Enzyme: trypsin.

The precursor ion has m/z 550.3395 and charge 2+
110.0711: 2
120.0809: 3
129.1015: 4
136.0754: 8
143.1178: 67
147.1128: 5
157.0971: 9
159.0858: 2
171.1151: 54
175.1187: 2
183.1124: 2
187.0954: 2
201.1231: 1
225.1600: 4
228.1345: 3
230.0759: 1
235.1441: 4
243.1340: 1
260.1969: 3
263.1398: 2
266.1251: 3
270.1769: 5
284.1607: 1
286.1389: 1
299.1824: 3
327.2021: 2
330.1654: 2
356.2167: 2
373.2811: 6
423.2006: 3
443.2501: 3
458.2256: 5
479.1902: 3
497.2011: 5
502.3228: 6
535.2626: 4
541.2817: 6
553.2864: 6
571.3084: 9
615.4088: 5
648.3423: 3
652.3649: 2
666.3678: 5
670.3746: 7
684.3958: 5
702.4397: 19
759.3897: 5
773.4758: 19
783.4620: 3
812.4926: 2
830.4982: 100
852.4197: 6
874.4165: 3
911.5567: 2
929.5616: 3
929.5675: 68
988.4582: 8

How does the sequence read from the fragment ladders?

The uncharged mass of the precursor at m/z 550.3395 (2+) is 1098.664 Da.

Take water plus a proton (19.018) as the start and read the y series from the C-terminus:
y1 147.1128: +128.0950 = K
y2 260.1969: +113.0841 = L/I
y3 373.2811: +113.0842 = L/I
y4 502.3228: +129.0417 = E
y5 615.4088: +113.0860 = L/I
y6 702.4397: +87.0309 = S
y7 773.4758: +71.0361 = A
y8 830.4982: +57.0224 = G
y9 929.5675: +99.0693 = V
Whole peptide (MH+) minus the last y ion: 170.10 = a gap (could be A + V, or G + L/I, in either order)

Stepping through the b ions from the N-terminus, beginning from a proton (1.007):
b2 171.1151: +170.1078 = a gap (could be A + V, or G + L/I, in either order)
b? 327.2021: +156.0870 = a gap (could be R, or G + V, in either order)

Together the steps give [gap 170.1078]VGASLELLK, with each open stretch written as its mass. I and L are not distinguished.

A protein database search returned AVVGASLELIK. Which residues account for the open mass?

Gap 170.1078 -> AV (170.106)
The whole peptide comes to 1098.665 Da, against 1098.664 measured.

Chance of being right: 0.99
Assignments:
830.4982: y8
929.5675: y9
143.1178: a2
171.1151: b2
773.4758: y7
702.4397: y6
157.0971: int. VG
373.2811: y3
502.3228: y4
147.1128: y1
615.4088: y5
129.1015: y1-18
260.1969: y2
443.2501: int. SLEL
228.1345: int. VGA
911.5567: y9-18
812.4926: y8-18
330.1654: int. SLE
356.2167: int. LEL
327.2021: b4
183.1124: int. SL-18
243.1340: int. LE
201.1231: int. SL
Probable co-eluting peptide: HQLSSLADVYVNDAFGTAHR (4+, m/z 551.02): y1 175.1187, b2 266.1251, y5 541.2817, y7 759.3897, b8 852.4197, y8 874.4165, y9 988.4582